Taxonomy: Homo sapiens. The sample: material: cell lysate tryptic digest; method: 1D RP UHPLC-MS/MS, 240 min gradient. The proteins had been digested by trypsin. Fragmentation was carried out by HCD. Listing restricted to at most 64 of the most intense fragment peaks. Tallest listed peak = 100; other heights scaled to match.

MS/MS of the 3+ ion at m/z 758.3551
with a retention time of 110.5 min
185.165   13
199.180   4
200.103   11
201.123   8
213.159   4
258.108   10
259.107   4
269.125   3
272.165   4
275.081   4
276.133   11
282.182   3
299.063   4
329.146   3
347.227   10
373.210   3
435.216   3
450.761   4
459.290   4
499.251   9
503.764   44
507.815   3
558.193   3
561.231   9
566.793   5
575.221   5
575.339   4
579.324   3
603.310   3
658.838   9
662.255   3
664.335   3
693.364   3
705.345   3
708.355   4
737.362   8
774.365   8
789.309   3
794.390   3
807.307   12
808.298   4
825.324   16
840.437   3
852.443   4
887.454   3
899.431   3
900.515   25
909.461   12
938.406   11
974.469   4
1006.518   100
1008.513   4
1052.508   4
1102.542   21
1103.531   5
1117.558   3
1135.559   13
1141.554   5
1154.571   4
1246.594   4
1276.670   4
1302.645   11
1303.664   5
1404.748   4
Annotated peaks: 200.103 = internal AQ | 201.123 = internal SI | 258.108 = internal QE | 259.107 = b3 | 269.125 = internal PGN | 329.146 = internal AQE | 347.227 = y3 | 503.764 = y9^2 | 558.193 = b6-17 | 561.231 = internal PGNYE | 575.221 = b6 | 575.339 = y5 | 662.255 = b7 | 807.307 = b8-18 | 808.298 = b8-17 | 825.324 = b8 | 852.443 = y7 | 909.461 = y8 | 938.406 = b9 | 1006.518 = y9 | 1117.558 = y10-18 | 1135.559 = y10 | 1246.594 = y11-17
Call: NGSC[Carbamidomethyl]GVSYIAQEPGNYEVSIK picked at isotope +1
Confidence: moderate
Alternatives: NGSC[Carbamidomethyl]GVSYIAQ[Deamidated]EPGNYEVSIK (very weak)
Organism: Homo sapiens